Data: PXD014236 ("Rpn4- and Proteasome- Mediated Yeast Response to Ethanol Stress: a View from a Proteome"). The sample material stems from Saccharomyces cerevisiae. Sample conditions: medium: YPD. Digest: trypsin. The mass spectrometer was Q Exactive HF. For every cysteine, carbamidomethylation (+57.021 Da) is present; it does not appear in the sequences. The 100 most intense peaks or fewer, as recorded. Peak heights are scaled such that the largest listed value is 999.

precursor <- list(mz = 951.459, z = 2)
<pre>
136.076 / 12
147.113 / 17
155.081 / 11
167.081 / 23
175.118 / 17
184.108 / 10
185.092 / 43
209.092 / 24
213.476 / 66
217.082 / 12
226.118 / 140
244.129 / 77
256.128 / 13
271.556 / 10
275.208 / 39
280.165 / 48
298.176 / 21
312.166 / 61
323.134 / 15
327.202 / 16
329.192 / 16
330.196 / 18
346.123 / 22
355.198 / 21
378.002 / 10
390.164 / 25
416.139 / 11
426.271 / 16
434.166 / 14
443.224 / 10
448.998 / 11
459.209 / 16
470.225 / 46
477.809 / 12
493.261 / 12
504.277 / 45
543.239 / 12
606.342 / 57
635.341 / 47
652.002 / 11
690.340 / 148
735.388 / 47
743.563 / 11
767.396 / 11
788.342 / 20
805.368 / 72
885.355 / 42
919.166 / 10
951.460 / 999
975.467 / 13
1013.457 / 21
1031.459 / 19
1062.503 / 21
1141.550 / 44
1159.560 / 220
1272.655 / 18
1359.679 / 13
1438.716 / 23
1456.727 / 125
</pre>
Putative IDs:
- DSDKPSLPSAVDGENDKK - 0.99
Mods: none | Elemental formula: C78H128N22O33 | Bond coverage: 11 of 17 | From protein: Nucleoporin NUP2 (NUP2, P32499) | Residues: 450-467 | Organism: Saccharomyces cerevisiae | Observed mass: 1900.903 Da | Order not shown by the fragments: D1-K4, A10-V11, G13-E14, N15-D16
What each peak is:
precursor(2+): 951.460
y11: 1159.560
y6: 690.340
y14: 1456.727
DK internal: 244.129
y7: 805.368
PSL-H2O internal: 280.165
PSAVD internal: 470.225
y4: 504.277
y11-H2O: 1141.550
PS internal: 185.092
y2: 275.208
PS-H2O internal: 167.081
y14-H2O: 1438.716
PSAV internal: 355.198
y10: 1062.503
PSL internal: 298.176
y7-NH3: 788.342
y12: 1272.655
y1: 147.113
KPSL internal: 426.271
y9: 975.467
y13: 1359.679
PSA internal: 256.128
b5: 543.239
DGEN internal: 416.139